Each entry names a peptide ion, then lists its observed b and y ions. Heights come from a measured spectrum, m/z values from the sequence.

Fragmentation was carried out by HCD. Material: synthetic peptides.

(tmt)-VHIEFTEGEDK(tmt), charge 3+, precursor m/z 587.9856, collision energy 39
233.652 [15] b2^2+
290.194 [14] b3^2+
329.239 [21] b1
354.716 [61] b4^2+
376.276 [39] y1
428.250 [13] b5^2+
466.298 [100] b2
478.774 [2] b6^2+
491.303 [27] y2
579.382 [18] b3
620.345 [9] y3
677.367 [38] y4
708.424 [25] b4
806.409 [13] y5
855.493 [3] b5
907.457 [7] y6
1054.525 [3] y7

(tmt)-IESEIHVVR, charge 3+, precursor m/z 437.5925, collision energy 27
175.119 [12] y1
255.661 [100] y4^2+
274.187 [22] y2
312.203 [53] y5^2+
343.254 [5] b1
373.256 [68] y3
420.240 [13] y7^2+
469.761 [34] b6^2+
472.297 [17] b2
484.762 [3] y8^2+
510.315 [76] y4
519.295 [9] b7^2+
559.329 [15] b3
568.829 [2] b8^2+
623.399 [11] y5
688.371 [95] b4
752.441 [1] y6
801.456 [41] b5
839.473 [2] y7
968.516 [2] y8

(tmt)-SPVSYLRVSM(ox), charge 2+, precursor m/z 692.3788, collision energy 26
166.053 [10] y1
253.085 [17] y2
317.202 [100] b1
352.154 [6] y3
513.323 [14] b3
516.806 [25] b7^2+
534.281 [6] y9^2+
566.340 [12] b8^2+
600.355 [11] b4
609.856 [36] b9^2+
621.339 [4] y5
763.419 [17] b5
784.402 [5] y6
871.434 [11] y7
876.503 [9] b6
970.503 [4] y8
1067.555 [97] y9